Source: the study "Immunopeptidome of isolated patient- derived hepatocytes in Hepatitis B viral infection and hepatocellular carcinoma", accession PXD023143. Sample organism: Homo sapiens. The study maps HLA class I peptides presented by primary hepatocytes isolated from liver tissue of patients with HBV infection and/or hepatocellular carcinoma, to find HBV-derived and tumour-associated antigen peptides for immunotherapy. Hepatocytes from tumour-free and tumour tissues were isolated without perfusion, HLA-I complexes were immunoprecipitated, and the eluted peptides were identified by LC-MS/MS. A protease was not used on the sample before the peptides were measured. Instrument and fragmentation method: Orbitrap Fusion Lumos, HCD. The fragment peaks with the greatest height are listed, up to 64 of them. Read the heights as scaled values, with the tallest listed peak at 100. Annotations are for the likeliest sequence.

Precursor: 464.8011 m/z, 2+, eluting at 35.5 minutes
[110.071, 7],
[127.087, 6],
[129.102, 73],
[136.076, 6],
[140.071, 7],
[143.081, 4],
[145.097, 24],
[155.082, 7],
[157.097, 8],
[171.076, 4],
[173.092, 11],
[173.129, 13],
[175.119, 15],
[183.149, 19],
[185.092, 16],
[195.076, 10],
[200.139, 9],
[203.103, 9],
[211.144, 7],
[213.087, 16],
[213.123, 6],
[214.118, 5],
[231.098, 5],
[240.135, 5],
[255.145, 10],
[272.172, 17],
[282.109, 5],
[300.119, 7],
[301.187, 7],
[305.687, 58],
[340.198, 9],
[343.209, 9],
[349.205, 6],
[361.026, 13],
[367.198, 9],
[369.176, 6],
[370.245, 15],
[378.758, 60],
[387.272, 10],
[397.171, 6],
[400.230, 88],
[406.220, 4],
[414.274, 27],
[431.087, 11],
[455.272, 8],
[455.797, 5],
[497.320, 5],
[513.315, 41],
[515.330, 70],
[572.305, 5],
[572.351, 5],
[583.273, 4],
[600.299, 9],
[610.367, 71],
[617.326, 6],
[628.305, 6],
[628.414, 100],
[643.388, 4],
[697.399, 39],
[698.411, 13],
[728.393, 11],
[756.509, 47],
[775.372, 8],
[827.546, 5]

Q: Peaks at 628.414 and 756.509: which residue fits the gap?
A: The match is lysine (K): gap 128.095, residue mass 128.095.

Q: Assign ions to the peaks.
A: y1 +R (175.119); y3 +IV (387.272); y4 +Q (515.330); y5 +I (628.414); y6 +K (756.509); y6^2 (378.758); y7 +A (827.546); b2 +TA (173.092); b3 +K (301.187); b4 +I (414.274); y3-NH3 (370.245); y4-H2O (497.320); b2-H2O (155.082); a2 (145.097); parent-H2O^2 (455.797)

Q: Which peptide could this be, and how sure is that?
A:
#1 TAKIQIVR, 0.99

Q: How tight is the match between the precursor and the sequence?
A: theoretical_mz=464.8006; error=+1.2 ppm.

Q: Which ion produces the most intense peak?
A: m/z 628.414 is due to y5, that is, the last 5 residues (IQIVR), charge 1+.

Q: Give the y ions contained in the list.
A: y1, y3, y4, y5, y6 and y7.

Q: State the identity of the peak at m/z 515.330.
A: m/z: 515.330 | Ion: y4 | Description: the last 4 residues (QIVR), charge 1+